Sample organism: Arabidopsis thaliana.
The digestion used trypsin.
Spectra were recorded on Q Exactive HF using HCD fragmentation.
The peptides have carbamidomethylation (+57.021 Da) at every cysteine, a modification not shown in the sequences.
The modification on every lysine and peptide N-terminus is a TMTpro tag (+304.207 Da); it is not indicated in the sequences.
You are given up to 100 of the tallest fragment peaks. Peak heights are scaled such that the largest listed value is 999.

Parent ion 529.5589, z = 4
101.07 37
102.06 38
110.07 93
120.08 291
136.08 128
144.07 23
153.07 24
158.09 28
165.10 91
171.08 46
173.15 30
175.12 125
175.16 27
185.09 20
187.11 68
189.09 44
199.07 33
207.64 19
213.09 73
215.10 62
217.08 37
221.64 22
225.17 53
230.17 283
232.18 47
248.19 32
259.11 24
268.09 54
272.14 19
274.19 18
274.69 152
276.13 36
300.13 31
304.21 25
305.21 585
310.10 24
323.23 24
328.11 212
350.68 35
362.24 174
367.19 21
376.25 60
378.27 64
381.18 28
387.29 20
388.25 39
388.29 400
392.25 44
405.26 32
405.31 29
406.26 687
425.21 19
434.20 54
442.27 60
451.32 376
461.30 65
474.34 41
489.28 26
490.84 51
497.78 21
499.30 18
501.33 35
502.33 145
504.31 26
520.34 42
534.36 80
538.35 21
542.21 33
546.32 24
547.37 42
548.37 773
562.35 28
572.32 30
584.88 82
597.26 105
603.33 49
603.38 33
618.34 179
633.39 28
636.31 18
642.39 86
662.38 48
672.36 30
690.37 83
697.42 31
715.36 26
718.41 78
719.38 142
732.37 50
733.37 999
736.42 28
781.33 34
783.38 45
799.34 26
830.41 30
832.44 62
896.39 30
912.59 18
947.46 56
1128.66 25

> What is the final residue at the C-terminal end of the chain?
Lysine, i.e. K.

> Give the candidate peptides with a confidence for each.
1. TPDDVDTSKPK | 0.99

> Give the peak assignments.
- int(TS-H2O), 171.08
- int(PD-CO), 185.09
- int(DV-CO), 187.11
- int(TS), 189.09
- int(DT-H2O), 199.07
- int(PD), 213.09
- int(DV), 215.10
- int(DT), 217.08
- y2²⁺, 274.69
- cleaved tag, 305.21
- int(PDD), 328.11
- a1, 378.27
- b1, 406.26
- y1, 451.32
- y3²⁺, 490.84
- int(SK-H2O), 502.33
- int(SK), 520.34
- y4²⁺, 534.36
- int(PDDVD), 542.21
- y2, 548.37
- y5²⁺, 584.88
- b3, 618.34
- y6-H2O²⁺, 633.39
- y6²⁺, 642.39
- b4-H2O, 715.36
- b4, 733.37
- b5, 832.44
- b6, 947.46

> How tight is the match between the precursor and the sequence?
The theoretical m/z is 529.5583, which gives an error of +1.1 ppm.

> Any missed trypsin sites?
None present.

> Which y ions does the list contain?
y1, y2, y3, y4, y5 and y6.

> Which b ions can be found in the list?
b1, b3, b4, b5 and b6.